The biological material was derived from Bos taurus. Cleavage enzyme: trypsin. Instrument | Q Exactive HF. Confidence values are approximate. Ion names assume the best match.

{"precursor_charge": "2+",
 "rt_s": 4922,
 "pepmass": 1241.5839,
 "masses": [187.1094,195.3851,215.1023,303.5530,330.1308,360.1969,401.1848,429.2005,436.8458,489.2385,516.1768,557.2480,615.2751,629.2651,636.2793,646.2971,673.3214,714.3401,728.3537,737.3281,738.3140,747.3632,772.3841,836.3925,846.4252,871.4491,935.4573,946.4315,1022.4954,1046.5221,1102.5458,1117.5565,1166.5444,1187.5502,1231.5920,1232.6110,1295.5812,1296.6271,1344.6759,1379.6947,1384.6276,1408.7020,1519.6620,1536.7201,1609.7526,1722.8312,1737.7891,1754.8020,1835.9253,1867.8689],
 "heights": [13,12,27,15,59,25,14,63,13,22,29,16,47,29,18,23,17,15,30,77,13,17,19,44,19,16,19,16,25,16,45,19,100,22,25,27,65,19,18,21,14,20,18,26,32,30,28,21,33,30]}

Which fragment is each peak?
ion	m/z
y3	360.1969
y4	489.2385
y5	636.2793
y6	737.3281
y7	836.3925
y8	935.4573
y9	1022.4954
y11	1166.5444
y12	1295.5812
y14	1536.7201
y15	1754.8020
y16	1867.8689
b2	215.1023
b3	330.1308
b4	429.2005
b5	615.2751
b6	728.3537
b7	946.4315
b9	1187.5502
y6-CH4SO	673.3214
y11-CH4SO	1102.5458
y12-CH4SO	1231.5920
y13-CH4SO	1344.6759
y15-NH3	1737.7891
a2	187.1094
internal WLW(diox)Q	646.2971

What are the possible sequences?
DVDVWLW(diox)QLEGSSVVTM(ox)EGQR (prob. 90%)

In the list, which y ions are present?
y3, y4, y5, y6, y7, y8, y9, y11, y12, y14, y15 and y16.